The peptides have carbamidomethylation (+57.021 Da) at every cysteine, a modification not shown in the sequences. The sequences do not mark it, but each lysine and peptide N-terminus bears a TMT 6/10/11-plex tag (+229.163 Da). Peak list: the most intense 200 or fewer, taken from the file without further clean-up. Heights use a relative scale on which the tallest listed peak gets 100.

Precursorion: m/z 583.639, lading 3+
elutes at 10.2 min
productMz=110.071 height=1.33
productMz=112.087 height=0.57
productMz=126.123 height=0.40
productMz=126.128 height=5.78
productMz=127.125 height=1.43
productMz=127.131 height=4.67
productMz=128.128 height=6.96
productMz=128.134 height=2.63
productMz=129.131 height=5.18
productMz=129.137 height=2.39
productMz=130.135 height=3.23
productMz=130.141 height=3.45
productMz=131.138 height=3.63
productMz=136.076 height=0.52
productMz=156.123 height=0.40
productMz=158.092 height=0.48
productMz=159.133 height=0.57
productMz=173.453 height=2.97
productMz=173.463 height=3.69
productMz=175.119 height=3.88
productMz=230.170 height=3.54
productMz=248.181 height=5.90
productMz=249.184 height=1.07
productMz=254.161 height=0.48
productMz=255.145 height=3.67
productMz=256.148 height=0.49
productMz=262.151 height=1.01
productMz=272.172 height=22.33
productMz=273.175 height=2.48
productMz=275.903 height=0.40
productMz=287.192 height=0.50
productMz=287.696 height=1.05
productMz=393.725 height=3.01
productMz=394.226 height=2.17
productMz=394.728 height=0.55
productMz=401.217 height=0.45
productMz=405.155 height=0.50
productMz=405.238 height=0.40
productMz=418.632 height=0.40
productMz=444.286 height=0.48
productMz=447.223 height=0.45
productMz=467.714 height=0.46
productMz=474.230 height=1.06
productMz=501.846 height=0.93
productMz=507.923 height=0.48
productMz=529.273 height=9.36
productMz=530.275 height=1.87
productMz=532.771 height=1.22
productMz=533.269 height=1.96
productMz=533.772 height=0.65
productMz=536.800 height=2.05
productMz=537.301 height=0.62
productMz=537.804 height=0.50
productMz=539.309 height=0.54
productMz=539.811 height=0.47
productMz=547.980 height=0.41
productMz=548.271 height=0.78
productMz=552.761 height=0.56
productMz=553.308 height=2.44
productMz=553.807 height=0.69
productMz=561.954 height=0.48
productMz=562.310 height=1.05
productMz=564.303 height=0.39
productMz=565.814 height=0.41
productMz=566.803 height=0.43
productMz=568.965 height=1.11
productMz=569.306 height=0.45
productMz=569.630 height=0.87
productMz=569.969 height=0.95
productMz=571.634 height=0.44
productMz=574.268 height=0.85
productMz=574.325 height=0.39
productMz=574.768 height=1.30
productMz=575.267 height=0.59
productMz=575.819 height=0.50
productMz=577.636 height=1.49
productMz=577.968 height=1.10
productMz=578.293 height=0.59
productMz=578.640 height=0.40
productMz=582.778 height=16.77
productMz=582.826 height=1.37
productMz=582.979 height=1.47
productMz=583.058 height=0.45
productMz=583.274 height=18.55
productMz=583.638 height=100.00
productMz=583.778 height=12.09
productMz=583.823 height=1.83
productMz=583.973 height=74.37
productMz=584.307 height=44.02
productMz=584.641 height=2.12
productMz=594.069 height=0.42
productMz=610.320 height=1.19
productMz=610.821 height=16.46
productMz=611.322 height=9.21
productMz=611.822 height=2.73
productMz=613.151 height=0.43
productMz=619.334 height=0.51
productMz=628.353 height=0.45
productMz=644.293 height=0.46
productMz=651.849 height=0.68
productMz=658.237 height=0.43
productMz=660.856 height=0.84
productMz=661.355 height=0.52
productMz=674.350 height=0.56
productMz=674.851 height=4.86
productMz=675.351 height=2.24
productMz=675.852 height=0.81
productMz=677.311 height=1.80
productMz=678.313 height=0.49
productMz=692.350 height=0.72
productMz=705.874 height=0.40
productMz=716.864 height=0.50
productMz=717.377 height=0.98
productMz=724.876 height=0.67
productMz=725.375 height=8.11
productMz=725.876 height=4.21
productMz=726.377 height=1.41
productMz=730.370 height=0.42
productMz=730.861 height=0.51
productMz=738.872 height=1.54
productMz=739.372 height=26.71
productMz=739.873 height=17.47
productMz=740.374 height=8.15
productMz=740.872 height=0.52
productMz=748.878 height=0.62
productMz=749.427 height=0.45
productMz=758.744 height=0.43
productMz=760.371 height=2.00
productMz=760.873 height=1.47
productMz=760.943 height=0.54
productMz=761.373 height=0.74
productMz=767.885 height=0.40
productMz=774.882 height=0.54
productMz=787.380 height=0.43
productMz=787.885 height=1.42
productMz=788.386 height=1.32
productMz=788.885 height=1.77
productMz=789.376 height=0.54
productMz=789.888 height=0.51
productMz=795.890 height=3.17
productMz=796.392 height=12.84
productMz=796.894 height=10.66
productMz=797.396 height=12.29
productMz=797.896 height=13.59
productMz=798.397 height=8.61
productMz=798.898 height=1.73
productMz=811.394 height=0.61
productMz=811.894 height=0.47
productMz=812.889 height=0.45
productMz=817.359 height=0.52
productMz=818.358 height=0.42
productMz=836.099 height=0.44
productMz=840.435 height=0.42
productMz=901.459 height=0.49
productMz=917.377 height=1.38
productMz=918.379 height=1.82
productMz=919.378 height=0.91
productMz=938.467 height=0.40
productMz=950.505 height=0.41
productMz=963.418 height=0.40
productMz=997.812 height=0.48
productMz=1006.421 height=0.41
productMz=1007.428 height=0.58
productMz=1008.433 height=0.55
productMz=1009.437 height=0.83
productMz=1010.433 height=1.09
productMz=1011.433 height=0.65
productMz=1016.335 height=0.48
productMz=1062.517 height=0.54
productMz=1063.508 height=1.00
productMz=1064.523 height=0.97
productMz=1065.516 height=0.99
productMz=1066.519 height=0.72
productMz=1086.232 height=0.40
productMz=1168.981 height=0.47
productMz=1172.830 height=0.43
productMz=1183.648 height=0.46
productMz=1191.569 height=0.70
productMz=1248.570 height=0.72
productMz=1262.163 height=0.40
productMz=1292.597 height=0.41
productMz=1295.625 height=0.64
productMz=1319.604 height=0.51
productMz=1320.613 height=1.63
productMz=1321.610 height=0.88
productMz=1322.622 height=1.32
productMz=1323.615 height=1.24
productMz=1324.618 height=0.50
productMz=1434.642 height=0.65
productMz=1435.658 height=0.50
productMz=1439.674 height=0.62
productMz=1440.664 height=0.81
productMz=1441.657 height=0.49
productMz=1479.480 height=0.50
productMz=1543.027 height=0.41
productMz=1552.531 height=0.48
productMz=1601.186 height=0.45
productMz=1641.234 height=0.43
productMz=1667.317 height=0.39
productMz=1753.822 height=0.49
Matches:
1) GCTEAKDQEPR	99%
Modifications: only the fixed ones; Chemical formula: C66[13C]8H123N19[15N]2O25S; Intensity explained: 64%; Backbone bonds with an ion: 9 of 10; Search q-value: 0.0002; Source protein: CD177 antigen (CD177, Q8N6Q3); Position in protein: 75-85; Neutral mass: 1747.895 Da; Order not shown by the fragments: A5-K6
Peak identities:
* 175.119 = y1+
* 272.172 = y2+
* 401.217 = y3+
* 529.273 = y4+
* 536.800 = y7++
* 651.849 = y9++
* 287.192 = b1+
* 447.223 = b2+
* 548.271 = b3+
* 677.311 = b4+
* 553.308 = b6++
* 610.821 = b7++
* 674.851 = b8++
* 739.372 = b9++
* 158.092 = y1-NH3+
* 254.161 = y2-H2O+
* 255.145 = y2-NH3+
* 730.370 = b9-H2O++
* 730.861 = b9-NH3++
* 577.636 = prec-H2O+++
* 583.638 = prec+++
* 112.087 = imm. R-NH3
* 230.170 = tag ion
* 126.123 = reporter
* 126.128 = reporter
* 127.125 = reporter
* 127.131 = reporter
* 128.128 = reporter
* 128.134 = reporter
* 129.131 = reporter
* 129.137 = reporter
* 130.135 = reporter
* 130.141 = reporter
* 131.138 = reporter
* 256.148 = y2-NH3+ isotope
* 273.175 = y2+ isotope
* 530.275 = y4+ isotope
* 537.301 = y7++ isotope
* 537.804 = y7++ 2nd isotope
* 553.807 = b6++ isotope
* 577.968 = prec-H2O+++ isotope
* 583.973 = prec+++ isotope
* 584.307 = prec+++ 2nd isotope
* 584.641 = prec+++ 3rd isotope
* 611.322 = b7++ isotope
* 611.822 = b7++ 2nd isotope
* 675.351 = b8++ isotope
* 675.852 = b8++ 2nd isotope
* 678.313 = b4+ isotope
* 739.873 = b9++ isotope
* 740.374 = b9++ 2nd isotope
* 740.872 = b9++ 3rd isotope

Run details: The sample derives from Homo sapiens. Conditions of this sample: material: sperm from semen; clinical group: normal. The peptides come from proteins digested with trypsin. Instrument and fragmentation method: Orbitrap Fusion, HCD.